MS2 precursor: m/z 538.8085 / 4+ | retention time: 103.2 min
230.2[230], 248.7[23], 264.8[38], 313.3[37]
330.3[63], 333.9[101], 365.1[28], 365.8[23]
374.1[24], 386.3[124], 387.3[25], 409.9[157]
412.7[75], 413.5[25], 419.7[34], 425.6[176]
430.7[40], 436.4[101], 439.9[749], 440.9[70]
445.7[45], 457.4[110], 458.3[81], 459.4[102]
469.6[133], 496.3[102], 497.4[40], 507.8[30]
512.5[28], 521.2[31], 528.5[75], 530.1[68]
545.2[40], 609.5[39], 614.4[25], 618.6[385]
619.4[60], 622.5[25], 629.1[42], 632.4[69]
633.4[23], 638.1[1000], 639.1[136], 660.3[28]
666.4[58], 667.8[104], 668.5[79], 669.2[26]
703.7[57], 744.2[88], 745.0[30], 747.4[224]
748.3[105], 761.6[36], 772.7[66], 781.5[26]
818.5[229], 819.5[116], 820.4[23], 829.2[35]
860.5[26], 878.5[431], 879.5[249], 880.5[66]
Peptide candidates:
  (+229.16)-IDSSDAVK(+229.16)PDGIAHIR | 99%
Modifications: a TMT 6/10/11-plex tag on the N-terminus and a TMT 6/10/11-plex tag on K8 | Mass error: -0.2 ppm | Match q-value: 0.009 | Species: Mus musculus | Neutral mass: 2151.205 Da | Residues whose order the peaks leave open: I1-S4, G11-I12, A13-R16
Matched peaks: 638.1 -> b8++ | 439.9 -> y8++ | 878.5 -> y8+ | 618.6 -> y9++ | 879.5 -> y8+ M+1 | 818.5 -> b6+ | 747.4 -> b5+ | 409.9 -> b6++ | 469.6 -> y11+++ | 819.5 -> b6+ M+1 | 748.3 -> b5+ M+1 | 667.8 -> y10++ | 459.4 -> b7++ | 496.3 -> y4+ | 333.9 -> y6++ | 744.2 -> b10++ | 632.4 -> b4+ | 666.4 -> y6+ | 497.4 -> y4+ M+1 | 781.5 -> y7+ | 614.4 -> b4-H2O+ | 633.4 -> b4+ M+1

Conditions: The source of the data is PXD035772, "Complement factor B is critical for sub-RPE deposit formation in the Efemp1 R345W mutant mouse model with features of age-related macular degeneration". The sample is from Mus musculus. Proteolytic enzyme: trypsin. For these measurements the instrument was Orbitrap Fusion Lumos and fragmentation was done by CID. Low-resolution MS/MS; allow 0.5 m/z on fragment masses.